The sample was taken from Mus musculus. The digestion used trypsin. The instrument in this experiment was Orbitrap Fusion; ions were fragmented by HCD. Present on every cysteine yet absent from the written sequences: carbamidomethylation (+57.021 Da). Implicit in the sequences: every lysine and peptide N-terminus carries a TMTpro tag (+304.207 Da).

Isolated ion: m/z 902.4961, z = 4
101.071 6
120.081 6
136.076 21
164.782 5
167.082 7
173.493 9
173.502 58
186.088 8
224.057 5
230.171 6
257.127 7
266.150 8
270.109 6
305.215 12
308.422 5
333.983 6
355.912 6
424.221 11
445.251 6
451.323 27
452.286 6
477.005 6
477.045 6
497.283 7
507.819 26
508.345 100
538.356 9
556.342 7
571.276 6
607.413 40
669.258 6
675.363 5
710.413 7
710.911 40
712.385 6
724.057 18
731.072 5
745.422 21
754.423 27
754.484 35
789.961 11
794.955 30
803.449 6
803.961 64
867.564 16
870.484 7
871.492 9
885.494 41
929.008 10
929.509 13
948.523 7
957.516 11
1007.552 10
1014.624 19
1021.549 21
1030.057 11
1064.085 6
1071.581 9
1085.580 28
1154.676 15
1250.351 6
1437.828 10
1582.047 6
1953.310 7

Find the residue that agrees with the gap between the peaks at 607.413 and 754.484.
That is a gap of 147.071, so it matches phenylalanine (F) (residue mass 147.068).

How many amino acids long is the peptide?
A total of 26 residues.

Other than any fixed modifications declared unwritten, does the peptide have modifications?
No, there is none to report.

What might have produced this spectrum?
KYGGPPPDSVYSGQQPSVGTEIFVGK, probability 0.99

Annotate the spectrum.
{"451.32": "y1", "508.35": "y2", "607.41": "y3", "754.48": "y4", "867.56": "y5", "1154.68": "y8", "1437.83": "y11", "1014.62": "b4", "507.82": "b4^2+", "556.34": "b5^2+", "710.91": "b8^2+", "754.42": "b9^2+", "803.96": "b10^2+", "885.49": "b11^2+", "929.01": "b12^2+", "957.52": "b13^2+", "1021.55": "b14^2+", "1085.58": "b15^2+", "710.41": "y11-H2O^2+", "745.42": "b9-H2O^2+", "794.96": "b10-H2O^2+", "948.52": "b13-H2O^2+", "186.09": "int(GQ)", "257.13": "int(QQ)", "571.28": "int(PSVGTE)", "101.07": "Imm-Q", "120.08": "Imm-F", "136.08": "Imm-Y", "305.22": "tag ion", "929.51": "b12^2+ M+1"}

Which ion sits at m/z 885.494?
The signal at m/z 885.494 corresponds to b11^2+, namely the first 11 residues (KYGGPPPDSVY), charge 2+.

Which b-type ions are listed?
b4, b5, b8, b9, b10, b11, b12, b13, b14 and b15.